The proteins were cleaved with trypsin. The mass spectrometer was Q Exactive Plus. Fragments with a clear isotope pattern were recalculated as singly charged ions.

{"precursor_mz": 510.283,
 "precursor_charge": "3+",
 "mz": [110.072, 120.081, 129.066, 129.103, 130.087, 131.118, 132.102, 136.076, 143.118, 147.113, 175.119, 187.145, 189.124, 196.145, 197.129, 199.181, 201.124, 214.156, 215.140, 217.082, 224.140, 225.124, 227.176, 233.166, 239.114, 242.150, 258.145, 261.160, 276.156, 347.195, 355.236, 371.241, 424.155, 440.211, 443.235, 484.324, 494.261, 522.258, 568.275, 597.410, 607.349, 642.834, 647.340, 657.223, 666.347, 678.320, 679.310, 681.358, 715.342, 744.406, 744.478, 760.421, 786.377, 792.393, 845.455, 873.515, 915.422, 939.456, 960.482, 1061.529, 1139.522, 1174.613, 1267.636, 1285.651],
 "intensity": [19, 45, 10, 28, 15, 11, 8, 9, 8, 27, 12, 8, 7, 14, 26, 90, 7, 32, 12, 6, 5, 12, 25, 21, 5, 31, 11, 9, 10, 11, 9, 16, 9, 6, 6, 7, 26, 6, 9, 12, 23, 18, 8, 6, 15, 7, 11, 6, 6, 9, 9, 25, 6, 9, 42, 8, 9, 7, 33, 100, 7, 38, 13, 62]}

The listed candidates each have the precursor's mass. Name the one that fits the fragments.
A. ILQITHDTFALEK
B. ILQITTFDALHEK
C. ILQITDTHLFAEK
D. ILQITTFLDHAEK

C = ILQITDTHLFAEK. Totals of matched b and y ions: 8 for A, 7 for B, 12 for C and 8 for D.

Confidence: 99%
Matched peaks: 110.07 (H immonium), 120.08 (F immonium), 129.10 (y1-H2O), 130.09 (y1-NH3), 147.11 (y1), 187.15 (int(IT-CO)), 197.13 (int(IT-H2O)), 199.18 (a2), 214.16 (int(LQ-CO)), 215.14 (int(IT)), 217.08 (int(TD)), 227.18 (b2), 233.17 (int(LF-CO)), 239.11 (int(TH)), 242.15 (int(LQ)), 258.15 (y2-H2O), 261.16 (int(LF)), 276.16 (y2), 347.20 (y3), 355.24 (b3), 494.26 (y4), 522.26 (y9-H2O 2+), 607.35 (y5), 642.83 (y11-H2O 2+), 744.41 (y6), 845.46 (y7), 960.48 (y8), 1061.53 (y9), 1174.61 (y10), 1285.65 (y11-NH3)